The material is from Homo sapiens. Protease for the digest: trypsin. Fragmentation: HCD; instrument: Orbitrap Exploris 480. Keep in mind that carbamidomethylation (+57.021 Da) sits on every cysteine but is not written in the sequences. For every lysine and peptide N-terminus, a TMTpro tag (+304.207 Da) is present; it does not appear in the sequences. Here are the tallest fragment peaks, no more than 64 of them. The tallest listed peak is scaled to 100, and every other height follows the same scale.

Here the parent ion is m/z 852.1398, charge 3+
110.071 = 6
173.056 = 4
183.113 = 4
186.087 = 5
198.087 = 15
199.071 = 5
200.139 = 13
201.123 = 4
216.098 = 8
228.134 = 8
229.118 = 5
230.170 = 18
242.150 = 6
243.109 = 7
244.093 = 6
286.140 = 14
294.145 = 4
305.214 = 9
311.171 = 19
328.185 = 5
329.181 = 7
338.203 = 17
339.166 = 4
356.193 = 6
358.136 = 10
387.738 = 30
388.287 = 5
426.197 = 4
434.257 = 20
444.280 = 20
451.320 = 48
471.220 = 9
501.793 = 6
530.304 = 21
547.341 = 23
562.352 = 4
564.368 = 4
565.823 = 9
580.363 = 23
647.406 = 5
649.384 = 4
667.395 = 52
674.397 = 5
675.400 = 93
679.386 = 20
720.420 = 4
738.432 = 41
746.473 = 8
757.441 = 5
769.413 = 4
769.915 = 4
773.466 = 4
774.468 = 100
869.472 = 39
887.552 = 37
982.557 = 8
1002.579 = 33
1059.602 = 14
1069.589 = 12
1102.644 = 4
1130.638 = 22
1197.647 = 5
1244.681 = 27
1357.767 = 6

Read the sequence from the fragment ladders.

The precursor ion (m/z 852.1398, charge 3+) has a neutral mass of 2553.398 Da.

The y ladder begins at 19.018 (water plus a proton) and is read from the C-terminus:
y1 451.320: +432.302 = K(+304.21)
y2 580.363: +129.043 = E
y3 667.395: +87.032 = S
y4 738.432: +71.037 = A
y5 869.472: +131.040 = M
y6 982.557: +113.085 = L/I
y7 1069.589: +87.032 = S
y8 1197.647: +128.058 = Q
Remainder from the last y ion to MH+: 1356.76 = an open gap

The b series goes from the N-terminus, and its starting value is a proton (1.007):
b1 434.257: +433.250 = E with the terminal +304.21
b2 547.341: +113.084 = L/I
b3 675.400: +128.059 = Q
b4 774.468: +99.068 = V
b5 887.552: +113.084 = L/I
b6 1002.579: +115.027 = D
b7 1059.602: +57.023 = G
b8 1130.638: +71.036 = A
b9 1244.681: +114.043 = N
b10 1357.767: +113.086 = L/I

The peptide that matches is ELQVLDGANIQSIMASEK, with a calculated mass of 2553.397 Da. The mass differences alone cannot distinguish L from I.

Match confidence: 0.99
Fragment matches: 173.06 int. DG | 183.11 int. SI-H2O | 186.09 int. AN | 198.09 int. QS-H2O | 200.14 int. QV-CO | 201.12 int. SI | 216.10 int. QS | 228.13 int. QV | 229.12 int. LD | 242.15 int. LQ | 243.11 int. GAN | 244.09 int. DGA | 286.14 int. LDG | 305.21 cleaved tag | 311.17 int. IQS-H2O | 328.19 int. VLD | 329.18 int. IQS | 356.19 int. NIQ | 358.14 int. DGAN | 434.26 b1 | 451.32 y1 | 547.34 b2 | 562.35 y2-H2O | 580.36 y2 | 647.41 a3 | 649.38 y3-H2O | 667.40 y3 | 675.40 b3 | 720.42 y4-H2O | 738.43 y4 | 746.47 a4 | 757.44 b4-NH3 | 774.47 b4 | 869.47 y5 | 887.55 b5 | 982.56 y6 | 1002.58 b6 | 1059.60 b7 | 1069.59 y7 | 1102.64 a8 | 1130.64 b8 | 1197.65 y8 | 1244.68 b9 | 1357.77 b10